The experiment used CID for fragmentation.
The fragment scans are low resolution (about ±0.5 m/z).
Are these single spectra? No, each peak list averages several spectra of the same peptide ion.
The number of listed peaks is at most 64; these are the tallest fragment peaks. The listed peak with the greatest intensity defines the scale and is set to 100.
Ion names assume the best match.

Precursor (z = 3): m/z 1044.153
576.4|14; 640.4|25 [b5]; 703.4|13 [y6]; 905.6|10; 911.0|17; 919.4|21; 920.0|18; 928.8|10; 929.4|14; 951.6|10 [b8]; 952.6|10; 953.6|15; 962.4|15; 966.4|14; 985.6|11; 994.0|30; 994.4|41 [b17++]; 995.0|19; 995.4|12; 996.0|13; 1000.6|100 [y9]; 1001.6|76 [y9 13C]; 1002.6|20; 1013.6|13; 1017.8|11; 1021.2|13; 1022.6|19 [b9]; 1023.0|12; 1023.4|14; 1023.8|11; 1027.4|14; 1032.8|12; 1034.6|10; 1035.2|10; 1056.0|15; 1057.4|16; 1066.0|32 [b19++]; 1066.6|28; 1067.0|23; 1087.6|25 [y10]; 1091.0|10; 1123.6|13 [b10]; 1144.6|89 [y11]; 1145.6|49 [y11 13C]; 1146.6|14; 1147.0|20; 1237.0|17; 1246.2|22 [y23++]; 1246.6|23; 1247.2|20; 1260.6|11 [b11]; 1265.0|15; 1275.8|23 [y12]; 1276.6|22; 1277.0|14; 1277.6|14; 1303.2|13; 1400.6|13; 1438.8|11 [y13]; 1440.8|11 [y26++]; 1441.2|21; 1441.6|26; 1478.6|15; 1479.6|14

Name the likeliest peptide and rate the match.
#1 HLM(ox)EIPVDATHESESYMGSPSLTEQGLR	0.99